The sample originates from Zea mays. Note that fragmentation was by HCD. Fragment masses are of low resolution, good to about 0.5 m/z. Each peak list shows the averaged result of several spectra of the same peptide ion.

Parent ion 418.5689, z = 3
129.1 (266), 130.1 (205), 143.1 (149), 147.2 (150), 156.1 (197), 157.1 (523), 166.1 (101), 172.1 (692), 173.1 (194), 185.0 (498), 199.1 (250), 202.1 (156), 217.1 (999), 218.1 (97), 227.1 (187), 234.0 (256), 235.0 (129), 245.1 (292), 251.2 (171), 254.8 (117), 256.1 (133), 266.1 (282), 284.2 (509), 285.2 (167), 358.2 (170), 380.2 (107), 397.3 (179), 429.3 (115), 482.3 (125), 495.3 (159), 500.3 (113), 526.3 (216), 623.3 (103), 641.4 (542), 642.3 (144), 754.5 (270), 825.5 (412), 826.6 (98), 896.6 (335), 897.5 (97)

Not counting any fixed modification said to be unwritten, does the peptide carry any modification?
No.

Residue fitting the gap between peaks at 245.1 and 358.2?
gap=113.1; residue=leucine or isoleucine (L/I); residue mass=113.1

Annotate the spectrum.
217.1 a2; 641.4 y5; 284.2 y2; 825.5 y7; 896.6 y8; 245.1 b2; 266.1 y2-18; 754.5 y6; 129.1 y1-18; 526.3 y4; 227.1 b2-18; 397.3 y3; 358.2 b3; 147.2 y1; 642.3 y5 13C; 482.3 b5-18; 429.3 b4; 500.3 b5; 623.3 y5-18; 826.6 y7 13C; 897.5 y8 13C

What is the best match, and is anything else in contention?
1. MLLAAIDELHK, near certain, 99%

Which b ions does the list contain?
b2, b3, b4 and b5.